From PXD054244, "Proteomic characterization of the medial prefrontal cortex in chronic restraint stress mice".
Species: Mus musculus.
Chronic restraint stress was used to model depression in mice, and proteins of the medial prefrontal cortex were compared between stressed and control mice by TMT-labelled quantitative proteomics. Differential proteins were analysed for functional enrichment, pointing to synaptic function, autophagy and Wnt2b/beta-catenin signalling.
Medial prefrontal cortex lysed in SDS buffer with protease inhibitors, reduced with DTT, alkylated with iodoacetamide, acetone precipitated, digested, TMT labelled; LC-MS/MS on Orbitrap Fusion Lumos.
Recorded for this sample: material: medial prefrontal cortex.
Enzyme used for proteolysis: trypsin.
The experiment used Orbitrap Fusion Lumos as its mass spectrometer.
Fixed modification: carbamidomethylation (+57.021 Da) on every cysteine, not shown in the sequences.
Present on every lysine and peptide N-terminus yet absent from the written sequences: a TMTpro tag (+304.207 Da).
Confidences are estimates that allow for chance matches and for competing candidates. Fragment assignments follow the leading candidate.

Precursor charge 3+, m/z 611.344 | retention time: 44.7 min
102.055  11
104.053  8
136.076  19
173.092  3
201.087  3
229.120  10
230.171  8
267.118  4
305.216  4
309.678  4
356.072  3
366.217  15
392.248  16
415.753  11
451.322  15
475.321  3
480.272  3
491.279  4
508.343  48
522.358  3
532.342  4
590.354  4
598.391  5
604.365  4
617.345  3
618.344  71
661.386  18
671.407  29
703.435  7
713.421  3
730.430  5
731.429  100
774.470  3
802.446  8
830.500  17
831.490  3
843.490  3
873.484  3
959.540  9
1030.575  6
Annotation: immonium E (102.055) | immonium M (104.053) | immonium Y (136.076) | internal-EA-CO (173.092) | internal-EA (201.087) | internal-VE (229.120) | intact tag (305.216) | b1 (392.248) | y1 (451.322) | y2 (508.343) | a3 (590.354) | b3 (618.344) | y3 (671.407) | a4 (703.435) | b4-H2O (713.421) | b4 (731.429) | y4 (802.446) | b5 (830.500) | y5 (873.484) | b6 (959.540) | b7 (1030.575)
Possible identities:
* SPELVEAMYGK (high)
Monoisotopic mass: 1831.0047 Da
Explained intensity: 79%
Taxon: Mus musculus
Order not shown by the fragments: P2-E3